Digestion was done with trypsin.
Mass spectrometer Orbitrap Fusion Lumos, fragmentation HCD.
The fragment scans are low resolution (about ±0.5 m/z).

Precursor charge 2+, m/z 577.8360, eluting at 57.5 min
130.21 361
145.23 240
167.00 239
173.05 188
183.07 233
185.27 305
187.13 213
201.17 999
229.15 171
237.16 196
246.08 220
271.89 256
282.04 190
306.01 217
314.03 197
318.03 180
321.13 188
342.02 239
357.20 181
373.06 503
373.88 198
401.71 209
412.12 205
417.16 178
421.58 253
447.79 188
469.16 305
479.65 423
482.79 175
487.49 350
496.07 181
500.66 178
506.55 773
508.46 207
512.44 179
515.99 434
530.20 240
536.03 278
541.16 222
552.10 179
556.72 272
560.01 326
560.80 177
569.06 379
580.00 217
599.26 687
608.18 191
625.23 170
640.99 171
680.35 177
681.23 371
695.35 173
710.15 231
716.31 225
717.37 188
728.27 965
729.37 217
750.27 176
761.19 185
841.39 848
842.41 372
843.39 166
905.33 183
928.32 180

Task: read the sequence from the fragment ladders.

In neutral form, the 2+ precursor at m/z 577.8360 has a mass of 1153.657 Da.

The y-ion series, read from the C-terminus, with a start of 19.018 (water plus a proton):
y? 185.27: +166.25 = a gap, not read here
y? 271.89: +86.62 = S
y? 373.06: +101.17 = T
y? 599.26: +226.20 = a gap that fits E + P, or L/I + L/I (order open)
y? 728.27: +129.01 = E
y? 841.39: +113.12 = L/I
MH+ minus the last y ion: 313.27 = a gap, not read here

b ions: N-terminus first, starting mass one proton (1.007):
b2 201.17: +200.16 = a gap that fits A + E, or L/I + S, or T + V (order open)
b3 314.03: +112.86 = L/I

Putting the steps together: {200.16}LLE{226.20}TS{166.25}. This is not a full sequence. L is written for L/I.

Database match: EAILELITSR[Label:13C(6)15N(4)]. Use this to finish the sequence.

EA weighs 200.080, for the gap of 200.16.
LI weighs 226.168, for the gap of 226.20.
R[Label:13C(6)15N(4)] weighs 166.109, for the gap of 166.25.
The whole peptide comes to 1153.658 Da, against 1153.657 measured.

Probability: 99%
Assignments: 185.27: y1+ | 271.89: y2+ | 373.06: y3+ | 599.26: y5+ | 728.27: y6+ | 841.39: y7+ | 201.17: b2+ | 314.03: b3+ | 167.00: y1-H2O+ | 183.07: b2-H2O+ | 173.05: a2+ | 569.06: precursor-H2O++ | 729.37: y6+ 13C | 842.41: y7+ 13C